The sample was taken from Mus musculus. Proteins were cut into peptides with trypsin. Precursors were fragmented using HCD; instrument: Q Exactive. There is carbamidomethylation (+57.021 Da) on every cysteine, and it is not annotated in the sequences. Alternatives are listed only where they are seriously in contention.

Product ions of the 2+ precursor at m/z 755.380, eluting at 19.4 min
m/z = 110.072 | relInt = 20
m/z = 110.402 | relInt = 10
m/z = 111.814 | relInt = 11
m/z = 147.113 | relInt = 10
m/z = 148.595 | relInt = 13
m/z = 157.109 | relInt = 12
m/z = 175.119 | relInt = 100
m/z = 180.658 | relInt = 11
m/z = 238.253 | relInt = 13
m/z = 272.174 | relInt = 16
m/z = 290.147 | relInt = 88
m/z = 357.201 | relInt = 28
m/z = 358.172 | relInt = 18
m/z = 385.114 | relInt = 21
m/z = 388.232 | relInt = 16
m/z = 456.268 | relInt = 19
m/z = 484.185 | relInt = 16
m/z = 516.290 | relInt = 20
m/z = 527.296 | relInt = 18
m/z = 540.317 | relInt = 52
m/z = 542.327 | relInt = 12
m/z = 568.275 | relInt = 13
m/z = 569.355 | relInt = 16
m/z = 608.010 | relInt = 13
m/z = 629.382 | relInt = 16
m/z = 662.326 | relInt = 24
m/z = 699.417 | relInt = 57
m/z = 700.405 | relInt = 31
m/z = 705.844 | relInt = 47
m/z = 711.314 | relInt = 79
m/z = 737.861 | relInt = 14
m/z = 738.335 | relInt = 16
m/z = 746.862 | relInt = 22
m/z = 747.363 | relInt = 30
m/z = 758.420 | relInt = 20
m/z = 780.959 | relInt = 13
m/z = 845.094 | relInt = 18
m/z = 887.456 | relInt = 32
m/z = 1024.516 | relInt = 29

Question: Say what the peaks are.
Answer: 110.072 imm(H) | 157.109 y1-H2O | 175.119 y1 | 358.172 b4 | 388.232 y3 | 516.290 y4 | 568.275 y9-NH3(2+) | 629.382 y5 | 662.326 y11(2+) | 705.844 y12(2+) | 746.862 prec-NH3(2+) | 747.363 prec-NH3(2+) M+1 | 758.420 y6 | 887.456 y7 | 1024.516 y8

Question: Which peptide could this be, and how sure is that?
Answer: VSGNQHEELQNVR
Reliability: confident
Also possible: none

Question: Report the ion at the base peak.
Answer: m/z 175.119: y1, the last residue (R), charge 1+.

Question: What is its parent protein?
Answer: Atlastin-1 (Atl1, Q8BH66), residues 242 to 254.

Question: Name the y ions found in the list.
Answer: y1, y3, y4, y5, y6, y7, y8, y11 and y12.

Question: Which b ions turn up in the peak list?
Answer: b4.